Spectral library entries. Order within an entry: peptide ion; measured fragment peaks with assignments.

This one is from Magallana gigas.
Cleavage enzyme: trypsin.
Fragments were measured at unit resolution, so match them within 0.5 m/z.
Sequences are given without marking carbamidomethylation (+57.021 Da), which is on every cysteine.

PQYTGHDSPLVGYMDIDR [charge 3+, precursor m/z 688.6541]
[492.4,16.58] (b9^2)
[518.4,19.19] (y4)
[534.9,22.22]
[540.1,13.21]
[549.0,72.12] (b10^2)
[550.0,19.27]
[556.4,15.22]
[573.4,22.68]
[584.5,27.47]
[589.7,29.54]
[598.5,68.85] (b11^2)
[599.4,14.51]
[612.9,16.86]
[626.8,32.54] (b12^2)
[627.6,16.20]
[643.7,13.98]
[644.5,15.81]
[645.4,13.70]
[648.8,13.51]
[649.4,22.90] (y5)
[650.4,19.70]
[652.5,16.26]
[653.6,28.93]
[656.7,24.32]
[657.6,15.20]
[662.5,28.39]
[663.6,18.12]
[666.3,14.88]
[667.5,16.85]
[668.2,22.40]
[670.5,57.62]
[671.5,52.78]
[672.5,30.59]
[673.8,15.04]
[675.6,13.82]
[676.7,54.05]
[677.4,36.72]
[678.3,15.50]
[679.3,46.90]
[679.9,27.54]
[680.7,28.71]
[708.7,17.97] (b13^2)
[725.6,17.90]
[754.1,15.45]
[789.1,22.64]
[795.1,17.83]
[799.5,16.03] (b7)
[810.6,23.12]
[812.5,31.15] (y6)
[813.5,15.01] (y6 isotope)
[838.6,19.92] (y15^2)
[842.8,23.14]
[868.6,17.61]
[869.5,100.00] (y7)
[870.4,47.34] (y7 isotope)
[871.5,15.64]
[886.5,18.01] (b8)
[887.6,13.29]
[894.6,20.37]
[920.2,33.50] (y16^2)
[921.1,20.50]
[932.3,17.29]
[968.5,27.78] (y8)
[969.6,19.97] (y8 isotope)
Chance of being right: 0.99